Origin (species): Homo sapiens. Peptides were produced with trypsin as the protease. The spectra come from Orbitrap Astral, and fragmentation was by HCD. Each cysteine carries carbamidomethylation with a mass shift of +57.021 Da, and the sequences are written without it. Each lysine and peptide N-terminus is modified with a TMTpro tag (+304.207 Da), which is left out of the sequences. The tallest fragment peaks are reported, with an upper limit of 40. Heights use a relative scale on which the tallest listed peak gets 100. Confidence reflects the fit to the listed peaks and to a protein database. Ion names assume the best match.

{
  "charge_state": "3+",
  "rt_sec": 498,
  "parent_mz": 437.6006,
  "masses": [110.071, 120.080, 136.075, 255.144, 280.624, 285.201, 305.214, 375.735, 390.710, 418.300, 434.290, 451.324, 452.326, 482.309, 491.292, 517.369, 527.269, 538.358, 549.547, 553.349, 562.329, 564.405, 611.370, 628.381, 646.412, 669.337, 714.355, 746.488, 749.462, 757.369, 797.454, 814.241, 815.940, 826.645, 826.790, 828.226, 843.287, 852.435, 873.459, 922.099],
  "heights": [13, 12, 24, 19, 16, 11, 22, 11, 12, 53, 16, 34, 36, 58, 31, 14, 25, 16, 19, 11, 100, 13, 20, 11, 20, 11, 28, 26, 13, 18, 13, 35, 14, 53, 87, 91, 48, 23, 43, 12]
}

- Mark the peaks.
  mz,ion
482.309,y4
553.349,y5
749.462,y7
491.292,b1
562.329,b2
255.144,y2-NH3
305.214,cleaved tag

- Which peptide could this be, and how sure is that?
  #1 WAPVAPLPR (confidence 99%)

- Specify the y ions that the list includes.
  y4, y5 and y7.